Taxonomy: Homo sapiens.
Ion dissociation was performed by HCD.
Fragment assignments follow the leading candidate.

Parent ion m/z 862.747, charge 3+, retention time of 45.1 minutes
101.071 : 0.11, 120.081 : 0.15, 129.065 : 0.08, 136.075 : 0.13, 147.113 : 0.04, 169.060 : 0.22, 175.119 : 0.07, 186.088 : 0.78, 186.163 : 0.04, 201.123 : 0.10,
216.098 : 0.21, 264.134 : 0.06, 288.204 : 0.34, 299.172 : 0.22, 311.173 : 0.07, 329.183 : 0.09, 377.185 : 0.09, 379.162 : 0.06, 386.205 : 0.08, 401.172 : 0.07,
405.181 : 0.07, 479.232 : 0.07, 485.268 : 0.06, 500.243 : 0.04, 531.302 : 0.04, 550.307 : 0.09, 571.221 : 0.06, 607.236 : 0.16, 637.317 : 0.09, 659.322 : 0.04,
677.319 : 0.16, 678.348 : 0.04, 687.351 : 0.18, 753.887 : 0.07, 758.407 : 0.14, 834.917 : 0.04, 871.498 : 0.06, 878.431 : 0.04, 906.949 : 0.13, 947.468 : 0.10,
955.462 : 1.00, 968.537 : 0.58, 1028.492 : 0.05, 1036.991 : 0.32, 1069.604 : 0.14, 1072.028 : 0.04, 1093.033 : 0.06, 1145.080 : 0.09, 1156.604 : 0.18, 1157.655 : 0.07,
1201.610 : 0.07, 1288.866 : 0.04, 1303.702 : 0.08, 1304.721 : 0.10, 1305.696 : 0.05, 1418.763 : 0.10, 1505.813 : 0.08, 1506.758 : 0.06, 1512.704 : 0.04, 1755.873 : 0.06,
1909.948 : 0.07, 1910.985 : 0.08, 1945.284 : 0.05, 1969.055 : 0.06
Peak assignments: 175.119 [y1 +R] | 288.204 [y2 +L] | 550.307 [y4 +FD] | 687.351 [y5 +H] | 758.407 [y6 +A] | 968.537 [y8 +PL] | 1156.604 [y10 +ST] | 1303.702 [y11 +F] | 834.917 [y14^2 +YSD] | 878.431 [y15^2 +S] | 906.949 [y16^2 +G] | 955.462 [y17^2 +P] | 1036.991 [y18^2 +Y] | 186.088 [b2 +GQ] | 299.172 [b3 +L] | 386.205 [b4 +S] | 677.319 [b6 +QY] | 1028.492 [y18-NH3^2] | 169.060 [b2-NH3] | 659.322 [b6-H2O] | 201.123 [internal LS] | 216.098 [internal SQ] | 311.173 [internal QLS-H2O] | 329.183 [internal QLS] | 379.162 [internal SQY] | 405.181 [internal YPGS] | 607.236 [internal PGSYSD] | 101.071 [imm. Q] | 120.081 [imm. F] | 136.075 [imm. Y]
Top hit: GQLSQYPGSYSDFSTPLAHFDLR
Conf.: almost certain
Competing matches: nothing close
Modified residues: none; Elemental formula: C117H168N30O37; Calculated monoisotopic mass: 2585.2187 Da; Matched intensity: 72%; Bonds covered: 16 of 22